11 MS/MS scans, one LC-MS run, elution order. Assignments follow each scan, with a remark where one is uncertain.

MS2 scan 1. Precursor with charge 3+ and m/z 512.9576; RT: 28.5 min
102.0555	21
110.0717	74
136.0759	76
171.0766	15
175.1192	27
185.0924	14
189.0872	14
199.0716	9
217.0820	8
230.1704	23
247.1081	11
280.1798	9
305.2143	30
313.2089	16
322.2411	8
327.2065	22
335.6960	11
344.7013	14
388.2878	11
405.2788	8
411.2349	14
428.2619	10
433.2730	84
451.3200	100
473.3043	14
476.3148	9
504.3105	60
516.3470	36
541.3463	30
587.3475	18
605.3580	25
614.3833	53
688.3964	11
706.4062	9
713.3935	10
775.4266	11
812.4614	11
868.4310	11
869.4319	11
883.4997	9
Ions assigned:
imm(E): 102.0555
imm(Y): 136.0759
int. TS-H2O: 171.0766
int. TS: 189.0872
int. SE-H2O: 199.0716
int. SE: 217.0820
intact tag: 305.2143
a1: 405.2788
b1: 433.2730
y1: 451.3200
a2: 476.3148
b2: 504.3105
b3-H2O: 587.3475
b3: 605.3580
y2: 614.3833
b4-H2O: 688.3964
b4: 706.4062
b5-H2O: 775.4266
Possible sequences: {"[TMTpro]-QATTSEYK[TMTpro] picked at isotope +1": "very high"}
Chemical formula: C55[13C]14H112N12[15N]4O22
Calculated mass: 1534.8488 Da

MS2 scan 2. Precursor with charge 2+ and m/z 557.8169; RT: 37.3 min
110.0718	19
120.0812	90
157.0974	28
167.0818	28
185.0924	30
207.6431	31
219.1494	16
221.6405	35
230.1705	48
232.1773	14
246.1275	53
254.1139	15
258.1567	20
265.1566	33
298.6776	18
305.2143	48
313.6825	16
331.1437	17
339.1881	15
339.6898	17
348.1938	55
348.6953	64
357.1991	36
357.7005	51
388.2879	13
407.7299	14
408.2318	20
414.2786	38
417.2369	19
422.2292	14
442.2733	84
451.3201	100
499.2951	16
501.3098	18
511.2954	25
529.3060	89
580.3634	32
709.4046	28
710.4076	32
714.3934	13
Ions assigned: no ion series assigned
Possible sequences: none found

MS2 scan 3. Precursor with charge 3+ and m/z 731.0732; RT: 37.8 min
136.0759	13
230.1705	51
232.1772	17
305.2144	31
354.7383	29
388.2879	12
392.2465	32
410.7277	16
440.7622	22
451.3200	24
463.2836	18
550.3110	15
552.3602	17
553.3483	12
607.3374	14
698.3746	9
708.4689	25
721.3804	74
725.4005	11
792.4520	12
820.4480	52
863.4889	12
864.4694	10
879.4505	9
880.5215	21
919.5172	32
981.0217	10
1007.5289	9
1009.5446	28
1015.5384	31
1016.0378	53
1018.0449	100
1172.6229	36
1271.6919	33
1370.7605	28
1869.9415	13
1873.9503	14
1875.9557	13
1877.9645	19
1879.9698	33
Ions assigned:
imm(Y): 136.0759
intact tag: 305.2144
y3(2+): 354.7383
b1: 392.2465
y5(2+): 440.7622
y1: 451.3200
b2: 463.2836
b3: 550.3110
b4: 607.3374
y3: 708.4689
b5: 721.3804
a6: 792.4520
b6: 820.4480
y5-NH3: 863.4889
y13(2+): 864.4694
y5: 880.5215
b7: 919.5172
y7: 1172.6229
y8: 1271.6919
y9: 1370.7605
Possible sequences: {"[TMTpro]-SASGNVVVYEGDRTK[TMTpro] picked at isotope +1": "very high"}
Chemical formula: C82[13C]14H158N22[15N]4O31
Calculated mass: 2189.1937 Da

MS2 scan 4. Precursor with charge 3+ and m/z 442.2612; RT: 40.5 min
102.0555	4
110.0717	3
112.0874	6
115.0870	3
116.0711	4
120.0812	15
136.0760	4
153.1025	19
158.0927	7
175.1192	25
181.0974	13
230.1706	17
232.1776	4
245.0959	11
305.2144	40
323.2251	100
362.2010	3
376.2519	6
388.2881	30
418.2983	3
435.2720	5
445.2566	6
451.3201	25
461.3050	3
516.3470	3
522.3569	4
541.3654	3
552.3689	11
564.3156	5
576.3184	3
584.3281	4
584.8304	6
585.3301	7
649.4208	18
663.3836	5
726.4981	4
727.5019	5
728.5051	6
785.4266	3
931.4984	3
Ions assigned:
imm(E): 102.0555
imm(R-NH3): 112.0874
imm(F): 120.0812
y1-NH3: 158.0927
y1: 175.1192
intact tag: 305.2144
b1: 376.2519
y3: 435.2720
b5(2+): 445.2566
y4: 564.3156
y5: 663.3836
y7-NH3: 931.4984
Possible sequences: {"[TMTpro]-AERVEFIR picked at isotope +1": "very high"}
Chemical formula: C53[13C]7H99N15[15N]2O16
Calculated mass: 1322.7631 Da

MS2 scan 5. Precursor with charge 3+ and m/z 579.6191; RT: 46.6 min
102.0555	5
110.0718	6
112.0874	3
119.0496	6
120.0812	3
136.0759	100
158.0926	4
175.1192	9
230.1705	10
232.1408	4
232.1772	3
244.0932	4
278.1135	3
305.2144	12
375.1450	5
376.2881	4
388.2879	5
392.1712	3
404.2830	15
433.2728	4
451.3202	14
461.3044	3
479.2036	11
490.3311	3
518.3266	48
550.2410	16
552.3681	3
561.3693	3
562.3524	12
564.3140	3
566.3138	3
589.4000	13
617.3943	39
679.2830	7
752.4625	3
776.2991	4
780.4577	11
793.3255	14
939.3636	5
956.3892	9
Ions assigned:
imm(E): 102.0555
imm(R-NH3): 112.0874
imm(Y): 136.0759
y1-NH3: 158.0926
y1: 175.1192
y2: 232.1408
int. NE: 244.0932
int. YN: 278.1135
intact tag: 305.2144
y3-NH3: 375.1450
a1: 376.2881
y3: 392.1712
b1: 404.2830
y4: 479.2036
a2: 490.3311
b2: 518.3266
y5: 550.2410
a3: 589.4000
b3: 617.3943
y6: 679.2830
a4: 752.4625
y7-NH3: 776.2991
b4: 780.4577
y7: 793.3255
y8-NH3: 939.3636
y8: 956.3892
Possible sequences: {"[TMTpro]-VNVYYNEASC[Carbamidomethyl]GR picked at isotope +1": "very high"}
Chemical formula: C68[13C]7H115N19[15N]2O24S
Calculated mass: 1734.8320 Da

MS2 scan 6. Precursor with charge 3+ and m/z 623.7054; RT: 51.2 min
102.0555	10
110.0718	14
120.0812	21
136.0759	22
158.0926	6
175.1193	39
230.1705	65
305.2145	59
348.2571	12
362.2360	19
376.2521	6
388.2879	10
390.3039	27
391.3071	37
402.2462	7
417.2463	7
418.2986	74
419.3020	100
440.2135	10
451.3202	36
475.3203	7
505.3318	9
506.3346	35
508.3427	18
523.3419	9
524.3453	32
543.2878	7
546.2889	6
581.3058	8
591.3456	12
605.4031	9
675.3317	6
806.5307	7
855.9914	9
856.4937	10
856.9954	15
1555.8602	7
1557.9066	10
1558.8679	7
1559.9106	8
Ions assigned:
imm(E): 102.0555
y1-NH3: 158.0926
y1: 175.1193
intact tag: 305.2145
y3: 417.2463
y4: 546.2889
y5: 675.3317
Possible sequences: {"[TMTpro]-K[TMTpro]ILTEEELER picked at isotope +1": "high"}
Chemical formula: C70[13C]14H144N16[15N]4O26
Calculated mass: 1867.0912 Da

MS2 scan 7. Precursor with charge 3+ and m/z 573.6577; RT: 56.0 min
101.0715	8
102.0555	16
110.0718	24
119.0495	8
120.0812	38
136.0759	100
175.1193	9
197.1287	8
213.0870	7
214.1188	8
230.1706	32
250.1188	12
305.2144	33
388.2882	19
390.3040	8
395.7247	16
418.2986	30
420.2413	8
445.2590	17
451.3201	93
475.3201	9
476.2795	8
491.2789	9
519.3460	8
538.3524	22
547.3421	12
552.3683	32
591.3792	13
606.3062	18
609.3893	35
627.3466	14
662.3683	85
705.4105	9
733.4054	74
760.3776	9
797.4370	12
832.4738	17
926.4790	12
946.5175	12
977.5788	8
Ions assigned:
imm(E): 102.0555
imm(Y): 136.0759
int. VN: 214.1188
intact tag: 305.2144
a1: 390.3040
b1: 418.2986
y1: 451.3201
a2: 519.3460
b2: 547.3421
y2: 552.3683
y3-H2O: 591.3792
y3: 609.3893
b3: 662.3683
a4: 705.4105
b4: 733.4054
b5: 832.4738
b6: 946.5175
Possible sequences: {"[TMTpro]-LEDAVNYGTK[TMTpro] picked at isotope +1": "very high"}
Chemical formula: C64[13C]14H126N14[15N]4O24
Calculated mass: 1716.9543 Da

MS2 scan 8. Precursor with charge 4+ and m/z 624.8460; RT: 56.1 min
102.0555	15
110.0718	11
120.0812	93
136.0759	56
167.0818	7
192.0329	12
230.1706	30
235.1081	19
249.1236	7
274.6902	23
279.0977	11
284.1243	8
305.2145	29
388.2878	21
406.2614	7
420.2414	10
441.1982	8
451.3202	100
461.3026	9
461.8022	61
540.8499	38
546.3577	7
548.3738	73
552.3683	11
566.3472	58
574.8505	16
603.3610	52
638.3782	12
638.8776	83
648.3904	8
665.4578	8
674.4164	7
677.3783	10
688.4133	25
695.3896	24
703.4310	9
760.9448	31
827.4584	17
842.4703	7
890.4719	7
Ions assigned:
imm(E): 102.0555
imm(F): 120.0812
imm(Y): 136.0759
int. YD: 279.0977
int. PEG: 284.1243
intact tag: 305.2145
y1: 451.3202
b3(2+): 461.8022
y2: 566.3472
b5(2+): 574.8505
b6(2+): 603.3610
b7(2+): 638.8776
y3-H2O: 677.3783
b8(2+): 688.4133
y3: 695.3896
b9-H2O(2+): 760.9448
b10(2+): 827.4584
Possible sequences: {"[TMTpro]-K[TMTpro]GQPEGAVYDFEDK[TMTpro] picked at isotope +1": "very high"}
Chemical formula: C94[13C]21H178N20[15N]6O34
Calculated mass: 2494.3525 Da

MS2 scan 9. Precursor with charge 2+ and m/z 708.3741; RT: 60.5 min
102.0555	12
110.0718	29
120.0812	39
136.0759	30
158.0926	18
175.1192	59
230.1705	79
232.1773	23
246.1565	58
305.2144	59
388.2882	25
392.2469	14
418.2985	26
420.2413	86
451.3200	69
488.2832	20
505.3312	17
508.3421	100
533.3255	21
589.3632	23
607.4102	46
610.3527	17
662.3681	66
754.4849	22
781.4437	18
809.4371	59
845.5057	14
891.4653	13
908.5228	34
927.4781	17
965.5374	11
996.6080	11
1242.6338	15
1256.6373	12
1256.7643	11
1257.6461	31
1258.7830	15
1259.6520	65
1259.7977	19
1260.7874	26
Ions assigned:
imm(E): 102.0555
imm(F): 120.0812
y1-NH3: 158.0926
y1: 175.1192
y2: 246.1565
intact tag: 305.2144
b1: 392.2469
y4: 488.2832
b3: 610.3527
Possible sequences: {"[TMTpro]-SFAMGELEAR picked at isotope +1": "very high"}
Chemical formula: C55[13C]7H100N14[15N]2O19S
Calculated mass: 1413.7247 Da

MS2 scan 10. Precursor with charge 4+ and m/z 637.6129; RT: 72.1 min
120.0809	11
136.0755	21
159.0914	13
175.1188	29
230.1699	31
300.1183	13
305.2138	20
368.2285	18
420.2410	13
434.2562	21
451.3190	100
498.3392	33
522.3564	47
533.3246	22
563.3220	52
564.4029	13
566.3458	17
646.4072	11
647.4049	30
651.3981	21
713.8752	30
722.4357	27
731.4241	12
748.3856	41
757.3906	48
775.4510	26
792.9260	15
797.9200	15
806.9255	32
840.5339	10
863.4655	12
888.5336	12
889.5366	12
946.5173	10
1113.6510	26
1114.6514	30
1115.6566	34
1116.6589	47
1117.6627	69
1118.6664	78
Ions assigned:
imm(W): 159.0914
intact tag: 305.2138
b1: 420.2410
y1: 451.3190
y2: 522.3564
b5(2+): 563.3220
y3: 651.3981
b7(2+): 713.8752
y4: 722.4357
b8-H2O(2+): 748.3856
b8(2+): 757.3906
b9-H2O(2+): 797.9200
b9(2+): 806.9255
b10(2+): 863.4655
Possible sequences: {"[TMTpro]-DGK[TMTpro]TDWDSVIVAEAK[TMTpro] picked at isotope +1": "very high"}
Chemical formula: C95[13C]21H187N21[15N]6O35
Calculated mass: 2545.4210 Da

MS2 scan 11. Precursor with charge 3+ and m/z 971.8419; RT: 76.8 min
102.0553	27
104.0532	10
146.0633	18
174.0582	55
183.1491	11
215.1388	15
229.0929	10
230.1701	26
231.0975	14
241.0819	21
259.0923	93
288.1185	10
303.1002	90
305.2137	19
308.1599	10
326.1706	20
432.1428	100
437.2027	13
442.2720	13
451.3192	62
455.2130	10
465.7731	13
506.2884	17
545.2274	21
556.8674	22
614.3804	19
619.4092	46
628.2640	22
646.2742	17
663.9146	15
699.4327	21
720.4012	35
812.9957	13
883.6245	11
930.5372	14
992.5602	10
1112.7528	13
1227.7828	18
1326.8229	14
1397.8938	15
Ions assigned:
imm(E): 102.0553
imm(M): 104.0532
intact tag: 305.2137
y1: 451.3192
y3: 619.4092
b4: 720.4012
b6: 930.5372
Possible sequences: {"[TMTpro]-MGINPIMMSAGELESGNAGEPAK[TMTpro] picked at isotope +1": "low"}

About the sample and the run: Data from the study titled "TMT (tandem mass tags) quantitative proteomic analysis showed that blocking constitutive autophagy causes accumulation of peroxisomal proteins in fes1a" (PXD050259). The sample was prepared from Arabidopsis thaliana. For digestion, trypsin was used. Acquisition: HCD on Q Exactive HF.